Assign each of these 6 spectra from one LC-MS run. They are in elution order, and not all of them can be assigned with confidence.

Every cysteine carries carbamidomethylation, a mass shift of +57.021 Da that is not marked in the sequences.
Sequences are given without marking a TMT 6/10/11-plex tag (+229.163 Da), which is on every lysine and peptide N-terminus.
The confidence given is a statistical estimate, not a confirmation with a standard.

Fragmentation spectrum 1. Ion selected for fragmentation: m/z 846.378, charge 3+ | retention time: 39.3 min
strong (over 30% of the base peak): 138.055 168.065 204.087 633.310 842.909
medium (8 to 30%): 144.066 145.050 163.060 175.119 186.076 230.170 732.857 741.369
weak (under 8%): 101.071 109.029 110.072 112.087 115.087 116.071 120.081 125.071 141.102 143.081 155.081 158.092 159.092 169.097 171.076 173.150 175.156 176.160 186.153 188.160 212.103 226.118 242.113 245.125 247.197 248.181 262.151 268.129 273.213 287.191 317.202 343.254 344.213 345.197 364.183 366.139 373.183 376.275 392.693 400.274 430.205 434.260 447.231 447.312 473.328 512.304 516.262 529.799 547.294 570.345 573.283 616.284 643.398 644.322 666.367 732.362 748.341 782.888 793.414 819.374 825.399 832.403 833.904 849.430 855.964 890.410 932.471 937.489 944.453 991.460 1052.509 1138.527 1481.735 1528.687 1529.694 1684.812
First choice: N[Glycan:HexNAc2Hex4]FTAADWGQSR isolated at M+1
Est. probability: 90%
What each peak is: imm. Q 101.071 | imm. R-17 112.087 | AA-28 internal 115.087 | imm. F 120.081 | HexNAc fragment 138.055 | AA internal 143.081 | HexNAc fragment 144.066 | y1-17 158.092 | imm. W 159.092 | HexNAc-2H2O 168.065 | y1 175.119 | HexNAc-H2O 186.076 | HexNAc 204.087 | intact tag 230.170 | y2-17 245.125 | y2 262.151 | b1 344.213 | HexHexNAc 366.139 | y3-17 373.183 | y4-17 430.205 | y4 447.231 | y5-17 616.284 | y5 633.310 | Y0^2 741.369 | y6 748.341 | y7 819.374 | b6-17 832.403 | Y1^2 842.909 | b6 849.430 | y8 890.410 | Y2^2 944.453 | y9 991.460 | y10 1138.527 | Y0 1481.735 | Y1 1684.812

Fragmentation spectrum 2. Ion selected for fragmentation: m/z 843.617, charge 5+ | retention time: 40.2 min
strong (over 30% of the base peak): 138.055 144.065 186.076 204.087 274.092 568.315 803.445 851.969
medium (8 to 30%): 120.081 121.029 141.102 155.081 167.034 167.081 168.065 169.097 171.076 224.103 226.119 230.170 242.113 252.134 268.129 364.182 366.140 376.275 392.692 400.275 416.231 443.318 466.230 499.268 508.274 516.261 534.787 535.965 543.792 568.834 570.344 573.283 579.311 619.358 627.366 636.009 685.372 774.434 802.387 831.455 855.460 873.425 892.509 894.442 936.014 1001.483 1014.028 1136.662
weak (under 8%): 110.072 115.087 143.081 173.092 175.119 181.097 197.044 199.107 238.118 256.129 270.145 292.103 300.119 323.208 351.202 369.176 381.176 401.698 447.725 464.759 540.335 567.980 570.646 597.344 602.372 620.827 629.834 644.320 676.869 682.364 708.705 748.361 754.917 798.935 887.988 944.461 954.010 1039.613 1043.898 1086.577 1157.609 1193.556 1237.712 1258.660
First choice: no confident match

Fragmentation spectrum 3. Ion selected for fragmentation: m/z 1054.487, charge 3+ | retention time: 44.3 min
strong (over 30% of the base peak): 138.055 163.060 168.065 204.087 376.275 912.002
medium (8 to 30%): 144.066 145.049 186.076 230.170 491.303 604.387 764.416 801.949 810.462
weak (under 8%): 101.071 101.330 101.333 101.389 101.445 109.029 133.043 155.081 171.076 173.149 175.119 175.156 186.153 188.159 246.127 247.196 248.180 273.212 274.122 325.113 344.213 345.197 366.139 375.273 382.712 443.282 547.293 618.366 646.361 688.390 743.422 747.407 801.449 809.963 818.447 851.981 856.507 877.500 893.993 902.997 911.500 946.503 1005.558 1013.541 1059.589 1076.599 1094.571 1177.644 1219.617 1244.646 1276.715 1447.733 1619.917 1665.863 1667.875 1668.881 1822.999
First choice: N[Glycan:HexNAc2Hex7]VTAQICIDK isolated at M+1
Est. probability: 90%
What each peak is: imm. Q 101.071 | imm. C(cam) 133.043 | HexNAc fragment 138.055 | HexNAc fragment 144.066 | HexNAc-2H2O 168.065 | HexNAc-H2O 186.076 | HexNAc 204.087 | intact tag 230.170 | IC-28 internal 246.127 | IC internal 274.122 | b1 344.213 | HexHexNAc 366.139 | y1 376.275 | y4^2 382.712 | b2 443.282 | y2 491.303 | y3 604.387 | b5 743.422 | y4 764.416 | Y0^2 810.462 | b6 856.507 | y5 877.500 | Y1^2 912.002 | y6 1005.558 | Y2^2 1013.541 | y7 1076.599 | Y3^2 1094.571 | y8 1177.644 | b9 1244.646 | y9 1276.715 | Y0 1619.917 | Y1 1822.999

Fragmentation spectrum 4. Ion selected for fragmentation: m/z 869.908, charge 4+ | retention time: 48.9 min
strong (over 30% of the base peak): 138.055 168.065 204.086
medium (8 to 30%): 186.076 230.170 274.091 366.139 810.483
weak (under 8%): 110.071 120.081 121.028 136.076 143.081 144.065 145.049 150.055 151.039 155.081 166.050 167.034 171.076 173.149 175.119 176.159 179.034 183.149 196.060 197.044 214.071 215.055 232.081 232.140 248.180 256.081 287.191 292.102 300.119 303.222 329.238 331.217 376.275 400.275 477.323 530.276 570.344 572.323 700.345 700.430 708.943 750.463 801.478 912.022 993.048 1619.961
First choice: TPLTANITK plus an N-glycan near 2060 Da; its composition is open
Est. probability: 90%
What each peak is: HexNAc fragment 138.055 | HexNAc fragment 144.065 | HexNAc-2H2O 168.065 | HexNAc-H2O 186.076 | HexNAc 204.086 | intact tag 230.170 | NeuAc-H2O 274.091 | y3-17^2 287.191 | NeuAc 292.102 | a1 303.222 | b1 331.217 | HexHexNAc 366.139 | y1 376.275 | a2 400.275 | y2 477.323 | Y0^2 708.943 | Y1^2 810.483 | Y2^2 912.022 | Y3^2 993.048 | Y1 1619.961

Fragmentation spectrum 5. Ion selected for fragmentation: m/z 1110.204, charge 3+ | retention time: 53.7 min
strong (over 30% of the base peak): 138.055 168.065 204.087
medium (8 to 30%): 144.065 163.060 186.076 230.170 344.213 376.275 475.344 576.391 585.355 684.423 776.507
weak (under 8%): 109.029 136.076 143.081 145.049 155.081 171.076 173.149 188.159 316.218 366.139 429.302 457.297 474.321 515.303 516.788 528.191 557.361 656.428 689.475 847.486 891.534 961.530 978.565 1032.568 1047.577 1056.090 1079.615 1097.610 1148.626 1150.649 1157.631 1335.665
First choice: unassigned

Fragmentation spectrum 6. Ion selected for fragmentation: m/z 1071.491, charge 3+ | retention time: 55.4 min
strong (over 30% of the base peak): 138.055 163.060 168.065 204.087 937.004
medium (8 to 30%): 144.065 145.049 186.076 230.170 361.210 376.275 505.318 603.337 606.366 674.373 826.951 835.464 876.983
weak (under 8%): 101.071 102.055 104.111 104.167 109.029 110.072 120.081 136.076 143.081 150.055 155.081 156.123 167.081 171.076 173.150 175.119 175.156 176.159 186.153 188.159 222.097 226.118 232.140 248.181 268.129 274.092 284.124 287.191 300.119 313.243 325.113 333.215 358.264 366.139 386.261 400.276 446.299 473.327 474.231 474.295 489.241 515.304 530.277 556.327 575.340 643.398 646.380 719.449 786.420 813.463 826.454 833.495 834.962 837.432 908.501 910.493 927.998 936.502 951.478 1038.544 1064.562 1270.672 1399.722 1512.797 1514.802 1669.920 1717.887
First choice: MLEAYN[Glycan:HexNAc2Hex7]LTEK isolated at M+2
Est. probability: 90%
What each peak is: imm. E 102.055 | imm. Y 136.076 | HexNAc fragment 138.055 | HexNAc fragment 144.065 | HexNAc-2H2O 168.065 | HexNAc-H2O 186.076 | HexNAc 204.087 | intact tag 230.170 | a1 333.215 | y1-18 358.264 | b1 361.210 | HexHexNAc 366.139 | y1 376.275 | a2 446.299 | b2 474.295 | y2 505.318 | a3 575.340 | b3 603.337 | y3 606.366 | a4 646.380 | b4 674.373 | y4 719.449 | y5 833.495 | Y0^2 835.464 | b5 837.432 | Y1^2 937.004 | b6 951.478 | Y2^2 1038.544 | b7 1064.562 | Y0 1669.920

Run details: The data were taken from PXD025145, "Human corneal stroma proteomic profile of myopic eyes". The sample under study is from Homo sapiens. Sample conditions: run type: fraction series; material: corneal stroma tissue (surgical lenticule); clinical group: myopia; tmt channels: low myopia (3 pools) and high myopia (3 pools); fraction: fraction 8. Enzyme: trypsin. These are HCD spectra acquired on Q Exactive.